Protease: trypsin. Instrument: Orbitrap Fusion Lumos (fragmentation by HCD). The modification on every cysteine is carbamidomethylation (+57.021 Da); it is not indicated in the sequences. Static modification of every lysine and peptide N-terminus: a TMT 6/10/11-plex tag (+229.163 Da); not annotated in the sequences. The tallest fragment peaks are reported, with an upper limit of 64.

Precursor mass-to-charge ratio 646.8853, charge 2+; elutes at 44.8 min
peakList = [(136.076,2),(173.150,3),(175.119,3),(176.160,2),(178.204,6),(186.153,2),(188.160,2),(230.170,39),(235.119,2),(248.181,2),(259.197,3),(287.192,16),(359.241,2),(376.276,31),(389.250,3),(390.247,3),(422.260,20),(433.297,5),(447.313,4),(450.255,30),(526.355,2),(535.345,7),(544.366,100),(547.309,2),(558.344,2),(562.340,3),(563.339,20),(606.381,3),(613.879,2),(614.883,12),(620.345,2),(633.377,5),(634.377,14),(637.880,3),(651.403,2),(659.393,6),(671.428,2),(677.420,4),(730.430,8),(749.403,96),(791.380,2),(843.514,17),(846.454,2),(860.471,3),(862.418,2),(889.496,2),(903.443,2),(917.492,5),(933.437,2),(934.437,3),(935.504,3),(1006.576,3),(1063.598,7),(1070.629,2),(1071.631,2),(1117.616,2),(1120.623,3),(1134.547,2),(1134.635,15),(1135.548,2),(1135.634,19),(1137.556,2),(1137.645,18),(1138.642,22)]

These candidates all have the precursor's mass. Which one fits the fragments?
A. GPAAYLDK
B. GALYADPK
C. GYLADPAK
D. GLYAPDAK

The answer is C, GYLADPAK.

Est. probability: 99%
Peaks accounted for: [(136.076, "imm(Y)"), (230.170, "whole tag"), (259.197, "a1+"), (287.192, "b1+"), (376.276, "y1+"), (422.260, "y6++"), (447.313, "y2+"), (450.255, "b2+"), (526.355, "y3-H2O+"), (535.345, "a3+"), (544.366, "y3+"), (563.339, "b3+"), (606.381, "a4+"), (634.377, "b4+"), (637.880, "parent-H2O++"), (659.393, "y4+"), (730.430, "y5+"), (749.403, "b5+"), (843.514, "y6+"), (846.454, "b6+"), (889.496, "a7+"), (917.492, "b7+"), (1006.576, "y7+")]